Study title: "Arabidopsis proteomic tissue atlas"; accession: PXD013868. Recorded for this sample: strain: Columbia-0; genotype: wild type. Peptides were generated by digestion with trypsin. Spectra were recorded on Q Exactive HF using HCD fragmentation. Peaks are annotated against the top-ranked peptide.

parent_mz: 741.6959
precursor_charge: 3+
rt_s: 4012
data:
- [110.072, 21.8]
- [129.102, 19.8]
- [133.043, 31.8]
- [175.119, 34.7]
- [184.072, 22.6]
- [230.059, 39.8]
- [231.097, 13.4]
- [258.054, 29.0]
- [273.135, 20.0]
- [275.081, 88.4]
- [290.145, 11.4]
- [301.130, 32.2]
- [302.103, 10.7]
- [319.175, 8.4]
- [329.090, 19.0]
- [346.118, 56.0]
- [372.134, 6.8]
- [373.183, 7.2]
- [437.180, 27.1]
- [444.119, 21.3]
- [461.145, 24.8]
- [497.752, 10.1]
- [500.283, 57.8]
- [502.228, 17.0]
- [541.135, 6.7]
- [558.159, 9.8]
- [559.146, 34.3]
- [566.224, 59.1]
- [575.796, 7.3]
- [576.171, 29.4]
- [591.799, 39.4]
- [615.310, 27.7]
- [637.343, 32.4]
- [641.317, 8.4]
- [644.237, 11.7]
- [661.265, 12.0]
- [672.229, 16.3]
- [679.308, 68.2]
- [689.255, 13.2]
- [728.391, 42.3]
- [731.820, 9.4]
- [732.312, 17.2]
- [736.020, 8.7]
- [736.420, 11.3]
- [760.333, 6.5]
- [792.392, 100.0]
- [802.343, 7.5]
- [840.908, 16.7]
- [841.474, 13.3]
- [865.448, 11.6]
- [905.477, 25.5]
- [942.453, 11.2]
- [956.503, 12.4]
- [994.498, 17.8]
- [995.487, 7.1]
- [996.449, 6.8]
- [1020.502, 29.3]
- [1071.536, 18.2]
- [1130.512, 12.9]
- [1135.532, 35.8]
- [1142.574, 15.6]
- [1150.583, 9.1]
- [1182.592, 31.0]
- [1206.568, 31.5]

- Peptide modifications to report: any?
  No reportable modification.

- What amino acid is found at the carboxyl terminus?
  Arginine (R)

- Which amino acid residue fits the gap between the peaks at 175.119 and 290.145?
  The match is aspartate (D): gap 115.026, residue mass 115.027.

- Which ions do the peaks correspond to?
  H immonium at 110.072 | y1 at 175.119 | y2 at 290.145 | y5²⁺ at 319.175 | y8²⁺ at 497.752 | y4 at 500.283 | y10²⁺ at 575.796 | y5 at 637.343 | y11²⁺ at 641.317 | p-NH3³⁺ at 736.020 | y7 at 865.448 | b8 at 942.453 | y8 at 994.498 | b10 at 1130.512 | y10 at 1150.583

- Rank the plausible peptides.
  KQENEVVDMGVEEVHPLDR, secure, 99%
Probable second peptide in the scan: C[Carbamidomethyl]NADDILLEM[Oxidation]DR [z=2] - b2 at 275.081 | b3 at 346.118 | y3 at 437.180 | b4 at 461.145 | y4 at 566.224 | b5 at 576.171 | y5 at 679.308 | b6 at 689.255 | y6 at 792.392 | b7 at 802.343 | y7 at 905.477 | y8 at 1020.502 | y9 at 1135.532 | y10 at 1206.568